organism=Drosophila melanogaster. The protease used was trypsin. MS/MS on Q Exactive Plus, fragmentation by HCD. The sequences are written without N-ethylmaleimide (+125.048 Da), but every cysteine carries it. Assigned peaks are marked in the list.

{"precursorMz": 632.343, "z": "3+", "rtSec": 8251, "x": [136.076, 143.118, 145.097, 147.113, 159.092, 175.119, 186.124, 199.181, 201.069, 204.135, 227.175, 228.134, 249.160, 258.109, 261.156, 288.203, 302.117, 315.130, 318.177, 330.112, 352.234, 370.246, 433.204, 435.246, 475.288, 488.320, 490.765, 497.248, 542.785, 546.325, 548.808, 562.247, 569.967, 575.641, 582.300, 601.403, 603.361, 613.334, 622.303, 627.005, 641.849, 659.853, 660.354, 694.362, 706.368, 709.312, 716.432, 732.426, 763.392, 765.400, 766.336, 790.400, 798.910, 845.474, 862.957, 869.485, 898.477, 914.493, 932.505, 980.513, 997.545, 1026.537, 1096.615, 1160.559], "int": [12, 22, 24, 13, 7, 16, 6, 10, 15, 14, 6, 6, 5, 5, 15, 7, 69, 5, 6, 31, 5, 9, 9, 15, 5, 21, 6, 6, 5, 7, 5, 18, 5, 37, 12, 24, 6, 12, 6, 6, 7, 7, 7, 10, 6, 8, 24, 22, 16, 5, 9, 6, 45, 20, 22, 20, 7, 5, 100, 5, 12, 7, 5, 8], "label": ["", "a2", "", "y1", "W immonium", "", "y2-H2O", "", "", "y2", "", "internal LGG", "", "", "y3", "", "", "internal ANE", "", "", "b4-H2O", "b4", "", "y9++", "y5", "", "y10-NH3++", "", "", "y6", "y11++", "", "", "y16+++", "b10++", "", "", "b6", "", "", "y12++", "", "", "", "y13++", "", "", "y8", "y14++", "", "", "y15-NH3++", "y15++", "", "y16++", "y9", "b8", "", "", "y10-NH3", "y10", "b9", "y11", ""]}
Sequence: GLKANEWVQHVSATLGGK (prob. 99%)
Formula: C84H135N25O25; Calculated mass: 1894.0061 Da; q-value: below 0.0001; From protein: Alanine--tRNA ligase, cytoplasmic (AlaRS, Q9VLM8); Residues: 915-932; Protein's organism: Drosophila melanogaster; Measured neutral mass: 1894.007 Da; Stretches of unproven order: G1-L2, V11-S12, T14-L15